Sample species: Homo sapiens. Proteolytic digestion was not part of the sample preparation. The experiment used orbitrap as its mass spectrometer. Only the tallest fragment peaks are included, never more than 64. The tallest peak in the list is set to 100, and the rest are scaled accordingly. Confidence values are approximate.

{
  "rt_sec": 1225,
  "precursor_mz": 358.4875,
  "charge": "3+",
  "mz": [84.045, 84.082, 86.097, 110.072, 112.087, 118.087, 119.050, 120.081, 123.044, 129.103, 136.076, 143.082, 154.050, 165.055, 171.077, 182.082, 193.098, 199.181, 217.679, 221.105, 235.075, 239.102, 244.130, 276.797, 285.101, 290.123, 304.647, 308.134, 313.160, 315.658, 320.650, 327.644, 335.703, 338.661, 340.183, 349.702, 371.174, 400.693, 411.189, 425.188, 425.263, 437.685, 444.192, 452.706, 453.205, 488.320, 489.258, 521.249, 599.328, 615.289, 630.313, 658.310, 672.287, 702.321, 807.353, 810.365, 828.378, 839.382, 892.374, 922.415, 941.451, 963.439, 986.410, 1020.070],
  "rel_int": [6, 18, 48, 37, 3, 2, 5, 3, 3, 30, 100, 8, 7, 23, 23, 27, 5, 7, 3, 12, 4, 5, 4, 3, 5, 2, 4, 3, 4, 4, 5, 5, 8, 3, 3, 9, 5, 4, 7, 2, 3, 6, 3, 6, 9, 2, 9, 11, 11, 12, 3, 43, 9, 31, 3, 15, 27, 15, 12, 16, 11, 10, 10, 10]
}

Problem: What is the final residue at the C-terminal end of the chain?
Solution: Y, tyrosine.

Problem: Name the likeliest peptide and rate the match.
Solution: {"SM(+15.99)HSGRYGY": 0.99}

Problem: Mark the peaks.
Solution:
182.08 y1 +Y
239.10 y2 +G
615.29 y5 +GRY
702.32 y6 +S
839.38 y7 +H
986.41 y8 +M(+15.99)
235.08 b2 +SM(+15.99)
672.29 b6
892.37 b8 +YG
411.19 y7-H2O++
922.42 y8-CH4SO
171.08 b2-CH4SO
308.13 b3-CH4SO
327.64 b6-H2O++
828.38 b8-CH4SO
437.69 b8-H2O++
110.07 immonium H
112.09 immonium R-NH3
136.08 immonium Y

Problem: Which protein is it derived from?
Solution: Homeobox protein Hox-A5 (HOXA5, P20719), residues 39 to 47.

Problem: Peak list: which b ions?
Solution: b2, b6 and b8.